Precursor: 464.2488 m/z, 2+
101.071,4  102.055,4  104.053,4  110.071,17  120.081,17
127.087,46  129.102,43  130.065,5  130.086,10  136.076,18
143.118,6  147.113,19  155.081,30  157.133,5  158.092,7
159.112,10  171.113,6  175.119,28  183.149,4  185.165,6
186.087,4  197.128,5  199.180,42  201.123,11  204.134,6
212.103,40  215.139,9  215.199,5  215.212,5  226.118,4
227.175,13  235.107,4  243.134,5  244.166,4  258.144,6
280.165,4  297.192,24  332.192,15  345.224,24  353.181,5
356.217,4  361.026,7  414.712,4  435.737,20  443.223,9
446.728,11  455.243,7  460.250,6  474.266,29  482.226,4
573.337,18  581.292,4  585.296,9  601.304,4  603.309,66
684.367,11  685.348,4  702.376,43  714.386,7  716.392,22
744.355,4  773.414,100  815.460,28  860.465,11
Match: GPGLEEGLR, probability 50% / GPGIEEGLR, probability 50%
I/L variants: identical fragment masses.
Neutral mass: 926.483 Da
Fragment annotation, assuming the first: imm. E 102.06, a2 127.09, internal GL-CO 143.12, b2 155.08, y1-NH3 158.09, internal GL 171.11, y1 175.12, b3 212.10, internal LE-CO 215.14, internal LE 243.13, y3 345.22, y8++ 435.74, parent-H2O++ 455.24, y4 474.27, y5-H2O 585.30, y5 603.31, y6 716.39, y7 773.41

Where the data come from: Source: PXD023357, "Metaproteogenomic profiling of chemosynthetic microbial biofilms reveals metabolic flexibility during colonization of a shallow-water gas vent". Experimental condition: organism: microbial mat metagenome (Epsilon- and Gammaproteobacteria); material: filamentous microbial biofilm; setting: shallow-water marine gas vent, about 3 m depth; extract: total protein, Laemmli buffer and urea, in-gel trypsin digest; method: label-free nanoLC-MS/MS, C18, Q Exactive HF, data-dependent acquisition. The enzyme used for digestion was trypsin.